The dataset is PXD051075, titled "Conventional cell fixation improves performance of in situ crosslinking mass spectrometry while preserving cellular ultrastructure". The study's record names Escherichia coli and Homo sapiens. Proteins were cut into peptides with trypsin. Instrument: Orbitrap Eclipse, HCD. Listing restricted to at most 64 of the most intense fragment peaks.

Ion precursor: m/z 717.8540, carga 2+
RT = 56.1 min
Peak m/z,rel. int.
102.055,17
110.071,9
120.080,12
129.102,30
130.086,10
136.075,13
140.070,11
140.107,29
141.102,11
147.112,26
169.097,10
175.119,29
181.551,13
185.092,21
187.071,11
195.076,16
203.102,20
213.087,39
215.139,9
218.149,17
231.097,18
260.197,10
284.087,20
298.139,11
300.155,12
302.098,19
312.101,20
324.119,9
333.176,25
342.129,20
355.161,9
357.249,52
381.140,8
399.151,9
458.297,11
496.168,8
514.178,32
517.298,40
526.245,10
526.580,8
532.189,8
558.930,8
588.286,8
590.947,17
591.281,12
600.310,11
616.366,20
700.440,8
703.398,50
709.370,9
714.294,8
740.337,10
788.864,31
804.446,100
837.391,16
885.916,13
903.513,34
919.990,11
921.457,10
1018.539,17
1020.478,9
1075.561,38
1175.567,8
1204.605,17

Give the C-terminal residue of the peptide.
Lysine, i.e. K.

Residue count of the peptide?
It contains 13 residues.

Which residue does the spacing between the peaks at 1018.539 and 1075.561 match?
Gap 57.022: glycine (G), residue mass 57.021.

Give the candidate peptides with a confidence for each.
ETEGDVTSVK(prop)DAK
How sure: strong, 90%

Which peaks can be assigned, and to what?
102.055 (a(1)), 129.102 (y(1)-H2O), 130.086 (y(1)-NH3), 147.112 (y(1)), 187.071 (int(EG)), 203.102 (a(2)), 213.087 (b(2)-H2O), 218.149 (y(2)), 231.097 (b(2)), 284.087 (int(EGD-H2O)), 300.155 (int(K(prop)D)), 302.098 (int(EGD)), 333.176 (y(3)), 342.129 (b(3)-H2O), 399.151 (b(4)-H2O), 514.178 (b(5)-H2O), 517.298 (y(4)), 532.189 (b(5)), 616.366 (y(5)), 703.398 (y(6)), 714.294 (b(7)-H2O), 804.446 (y(7)), 903.513 (y(8)), 1018.539 (y(9)), 1075.561 (y(10)), 1204.605 (y(11))

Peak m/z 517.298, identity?
It is y(4) at m/z 517.298: the last 4 residues (KDAK), charge 1+.